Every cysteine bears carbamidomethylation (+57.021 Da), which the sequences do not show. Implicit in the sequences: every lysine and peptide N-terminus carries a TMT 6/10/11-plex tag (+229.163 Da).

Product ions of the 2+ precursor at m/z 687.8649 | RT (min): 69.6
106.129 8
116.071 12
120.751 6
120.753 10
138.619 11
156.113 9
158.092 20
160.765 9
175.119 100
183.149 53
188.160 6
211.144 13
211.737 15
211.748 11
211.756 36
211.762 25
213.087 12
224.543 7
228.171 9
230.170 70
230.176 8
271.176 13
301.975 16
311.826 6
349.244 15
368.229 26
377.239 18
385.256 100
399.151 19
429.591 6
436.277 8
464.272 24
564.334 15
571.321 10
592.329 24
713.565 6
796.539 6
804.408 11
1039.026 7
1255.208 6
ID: FSQPDADPLR
Reliability: secure
PTMs: only the fixed ones; Share of listed intensity explained: 70%; Bond coverage: 6 of 9; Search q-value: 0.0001; Neutral mass: 1373.715 Da; Residues the ladder does not order: P4-D5, A6-D7, P8-L9
Annotated peaks: 158.092 = y1-NH3 | 175.119 = y1 | 183.149 = PL-CO internal | 211.144 = PL internal | 213.087 = PD internal | 230.170 = tag ion | 271.176 = y2-NH3 | 349.244 = a1 | 368.229 = y3-NH3 | 377.239 = b1 | 385.256 = y3 | 399.151 = PDAD internal | 436.277 = a2 | 464.272 = b2 | 564.334 = a3 | 571.321 = y5 | 592.329 = b3 | 804.408 = b5

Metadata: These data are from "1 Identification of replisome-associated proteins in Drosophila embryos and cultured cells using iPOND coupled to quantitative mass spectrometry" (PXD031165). The sample comes from Drosophila melanogaster. The sample: material: whole embryos; time: 3-5 h after egg laying (post-MZT); extract: iPOND streptavidin pull-down of EdU-labelled nascent chromatin; multiplexed conditions: EdU pulse and thymidine chase replicates. Peptides were generated by digestion with trypsin. Dissociation method: HCD.